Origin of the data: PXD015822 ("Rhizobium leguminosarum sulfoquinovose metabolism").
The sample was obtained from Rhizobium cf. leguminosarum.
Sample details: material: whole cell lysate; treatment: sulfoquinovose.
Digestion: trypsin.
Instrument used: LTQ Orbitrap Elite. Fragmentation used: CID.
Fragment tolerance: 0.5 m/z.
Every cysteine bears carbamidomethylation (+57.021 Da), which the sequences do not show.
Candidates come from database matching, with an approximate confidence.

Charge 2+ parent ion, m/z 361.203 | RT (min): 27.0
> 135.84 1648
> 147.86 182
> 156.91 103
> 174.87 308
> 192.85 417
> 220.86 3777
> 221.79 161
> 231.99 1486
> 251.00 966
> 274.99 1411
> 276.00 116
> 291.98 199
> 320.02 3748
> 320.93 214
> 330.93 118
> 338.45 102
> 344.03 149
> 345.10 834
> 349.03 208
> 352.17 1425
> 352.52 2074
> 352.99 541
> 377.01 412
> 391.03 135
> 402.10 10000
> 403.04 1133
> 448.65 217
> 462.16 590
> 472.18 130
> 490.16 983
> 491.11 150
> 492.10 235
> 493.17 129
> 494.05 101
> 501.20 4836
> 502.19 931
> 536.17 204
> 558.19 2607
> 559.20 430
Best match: YGVGIGR, 95%
Chemical formula: C32H52N10O9
Assignments: 174.87 is y1, 220.86 is b2, 231.99 is y2, 251.00 is y5++, 320.02 is b3, 345.10 is y3, 349.03 is a4, 352.17 is precursor-H2O++, 377.01 is b4, 402.10 is y4, 403.04 is y4 M+1, 462.16 is a5, 490.16 is b5, 491.11 is b5 M+1, 501.20 is y5, 502.19 is y5 M+1, 558.19 is y6, 559.20 is y6 M+1